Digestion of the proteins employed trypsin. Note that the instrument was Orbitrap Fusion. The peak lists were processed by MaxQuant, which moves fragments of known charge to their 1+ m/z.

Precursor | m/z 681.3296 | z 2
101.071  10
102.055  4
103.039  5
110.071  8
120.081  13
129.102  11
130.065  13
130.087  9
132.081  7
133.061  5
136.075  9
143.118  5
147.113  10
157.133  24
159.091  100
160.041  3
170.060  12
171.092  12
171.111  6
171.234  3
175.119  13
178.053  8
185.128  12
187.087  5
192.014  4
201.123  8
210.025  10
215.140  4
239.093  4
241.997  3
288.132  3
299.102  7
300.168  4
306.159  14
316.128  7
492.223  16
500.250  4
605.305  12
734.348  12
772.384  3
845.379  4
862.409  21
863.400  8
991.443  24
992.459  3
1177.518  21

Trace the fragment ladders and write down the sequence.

At charge 2+, a precursor m/z of 681.3296 gives a neutral mass of 1360.645 Da.

The y ladder begins at 19.018 (water plus a proton) and is read from the C-terminus:
y1 175.119: +156.101 = R
y2 306.159: +131.040 = M
y(n) 492.223: +186.064 = possibly W, or A + D, or E + G (order not shown)
y(n) 605.305: +113.082 = L/I
y(n) 734.348: +129.043 = E
y(n) 862.409: +128.061 = Q
y(n) 991.443: +129.034 = E
y(n) 1177.518: +186.075 = W
Final y -> MH+: 184.13 = possibly A + L/I (order not shown)

From the N-terminus, the b series, with one proton (1.007) as its origin:
b2 185.128: +184.121 = possibly A + L/I (order not shown)
b4 500.250: +315.122 = possibly E + W (order not shown)

That gives (184.121 Da)WEQEL(186.064 Da)MR; these steps do not settle the rest. L = Leu or Ile.

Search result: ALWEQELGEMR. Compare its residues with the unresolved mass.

184.121: AL, 184.121 by calculation
186.064: GE, 186.064 by calculation
Calculated mass 1360.645 Da; observed 1360.645 Da.

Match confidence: 0.99
Matched peaks:
  159.091 imm(W)
  157.133 a2
  991.443 y8
  1177.518 y9
  862.409 y7
  492.223 y4
  306.159 y2
  175.119 y1
  185.128 b2
  605.305 y5
  734.348 y6
  101.071 imm(Q)
  316.128 int WE
  171.111 int LG
  143.118 int LG-28
  845.379 y7-17
  300.168 int LW
  500.250 b4
  102.055 imm(E)
  288.132 int WE-28